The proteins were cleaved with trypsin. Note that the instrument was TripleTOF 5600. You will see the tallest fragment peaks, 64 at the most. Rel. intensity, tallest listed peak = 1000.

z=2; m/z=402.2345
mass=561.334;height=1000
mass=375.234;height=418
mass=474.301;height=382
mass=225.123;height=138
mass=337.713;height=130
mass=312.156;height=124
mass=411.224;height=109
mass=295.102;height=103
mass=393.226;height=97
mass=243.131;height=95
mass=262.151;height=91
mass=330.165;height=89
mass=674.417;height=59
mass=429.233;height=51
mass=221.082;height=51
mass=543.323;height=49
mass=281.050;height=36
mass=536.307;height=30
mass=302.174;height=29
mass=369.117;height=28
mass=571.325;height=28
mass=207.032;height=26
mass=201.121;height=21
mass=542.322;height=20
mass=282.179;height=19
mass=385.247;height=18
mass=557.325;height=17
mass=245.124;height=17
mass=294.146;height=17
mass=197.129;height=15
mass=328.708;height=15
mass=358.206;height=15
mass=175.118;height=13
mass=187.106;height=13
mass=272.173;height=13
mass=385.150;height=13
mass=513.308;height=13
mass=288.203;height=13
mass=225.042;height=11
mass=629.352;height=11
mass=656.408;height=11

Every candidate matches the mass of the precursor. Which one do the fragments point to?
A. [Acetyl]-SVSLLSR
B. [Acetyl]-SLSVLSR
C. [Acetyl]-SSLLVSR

It is B, [Acetyl]-SLSVLSR. The counts of b and y ions that match are 8 for A, 12 for B and 8 for C.

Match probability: 99%
Interpreted peaks: 175.12: y1; 262.15: y2; 375.23: y3; 474.30: y4; 561.33: y5; 674.42: y6; 337.71: y6^2; 243.13: b2; 330.17: b3; 429.23: b4; 542.32: b5; 629.35: b6; 245.12: y2-NH3; 358.21: y3-NH3; 543.32: y5-H2O; 656.41: y6-H2O; 328.71: y6-H2O^2; 225.12: b2-H2O; 312.16: b3-H2O; 411.22: b4-H2O; 302.17: a3; 393.23: parent-H2O^2; 187.11: int SV; 201.12: int LS